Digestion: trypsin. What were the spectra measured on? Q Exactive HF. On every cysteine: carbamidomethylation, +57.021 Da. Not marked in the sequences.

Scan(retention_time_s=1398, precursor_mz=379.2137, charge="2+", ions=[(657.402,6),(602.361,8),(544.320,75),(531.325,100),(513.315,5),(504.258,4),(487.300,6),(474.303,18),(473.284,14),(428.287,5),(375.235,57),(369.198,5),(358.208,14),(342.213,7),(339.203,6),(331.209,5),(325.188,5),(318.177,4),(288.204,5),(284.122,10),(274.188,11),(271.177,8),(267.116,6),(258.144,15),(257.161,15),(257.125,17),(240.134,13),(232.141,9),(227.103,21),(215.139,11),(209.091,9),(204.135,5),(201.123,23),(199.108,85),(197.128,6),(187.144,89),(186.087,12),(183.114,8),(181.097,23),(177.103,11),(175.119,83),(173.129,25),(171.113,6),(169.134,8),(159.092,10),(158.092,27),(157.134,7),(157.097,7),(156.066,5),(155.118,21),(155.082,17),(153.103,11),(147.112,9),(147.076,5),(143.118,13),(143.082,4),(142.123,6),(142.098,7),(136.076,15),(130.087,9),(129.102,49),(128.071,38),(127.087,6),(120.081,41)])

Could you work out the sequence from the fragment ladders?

The 2+ precursor at m/z 379.2137 corresponds to a neutral mass of 756.413 Da.

y series, read from the C-terminus, starting from water plus a proton (19.018):
y1 175.119: +156.101 = R
y2 274.188: +99.069 = V
y3 375.235: +101.047 = T
y4 474.303: +99.068 = V
y5 531.325: +57.022 = G
y6 602.361: +71.036 = A
End of the y ladder to MH+: 155.06 = E with the terminal +26.02

For the b series, read from the N-terminus and start from a proton (1.007):
b1 156.066: +155.059 = E with the terminal +26.02
b2 227.103: +71.037 = A
b3 284.122: +57.019 = G

The matching peptide is [+26.0157]-EAGVTVR; 756.413 Da is its calculated mass.

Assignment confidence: fairly confident, 90%
Fragment assignments: 128.071 a1, 129.102 int. GV-CO, 156.066 b1, 157.097 int. GV, 158.092 y1-NH3, 173.129 int. VT-CO, 175.119 y1, 183.114 int. VT-H2O, 199.108 a2, 201.123 int. VT, 209.091 b2-H2O, 227.103 b2, 240.134 int. GVT-H2O, 257.161 y2-NH3, 258.144 int. GVT, 274.188 y2, 284.122 b3, 358.208 y3-NH3, 375.235 y3, 474.303 y4, 513.315 y5-H2O, 531.325 y5, 602.361 y6